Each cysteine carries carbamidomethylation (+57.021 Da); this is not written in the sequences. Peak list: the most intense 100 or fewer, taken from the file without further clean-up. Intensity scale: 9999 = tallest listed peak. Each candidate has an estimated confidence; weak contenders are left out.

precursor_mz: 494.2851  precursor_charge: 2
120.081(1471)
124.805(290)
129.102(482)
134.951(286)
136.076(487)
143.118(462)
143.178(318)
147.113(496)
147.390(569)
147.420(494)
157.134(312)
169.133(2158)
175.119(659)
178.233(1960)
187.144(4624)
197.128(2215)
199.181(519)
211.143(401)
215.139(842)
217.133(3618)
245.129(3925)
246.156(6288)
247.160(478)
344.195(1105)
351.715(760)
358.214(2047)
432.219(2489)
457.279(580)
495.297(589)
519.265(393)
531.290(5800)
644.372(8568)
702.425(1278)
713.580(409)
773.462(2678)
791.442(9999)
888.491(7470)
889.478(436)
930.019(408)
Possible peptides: {"VPFLVADAR": "high, 99%"}
Elemental formula: C46H74N12O12
Bonds covered: 7 of 8
Protein: Uncharacterized protein LOC113502290 isoform X1 (LOC113502290, A0A7E5WHH4)
Protein positions: 1183-1191
Protein's organism: Trichoplusia ni
Precursor neutral mass: 986.556 Da
Residues the ladder does not order: A6-D7
Fragment assignments: imm. F 120.081, a2 169.133, y1 175.119, b2 197.128, internal PF-CO 217.133, internal PF 245.129, y2 246.156, y2 isotope 247.160, b3 344.195, internal PFL 358.214, y4 432.219, b4 457.279, y5 531.290, y6 644.372, y7 791.442, y8 888.491

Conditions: Organisms in this study: Spodoptera frugiperda and Trichoplusia ni. The sample: strain: High Five; material: cells; extract: tryptic peptides, high pH reversed-phase prefractionated; method: MaxQuant Andromeda peak list, HCD FTMS. Proteolytic enzyme: trypsin. Fragment peaks have been charge-reduced to 1+ wherever their charge could be determined.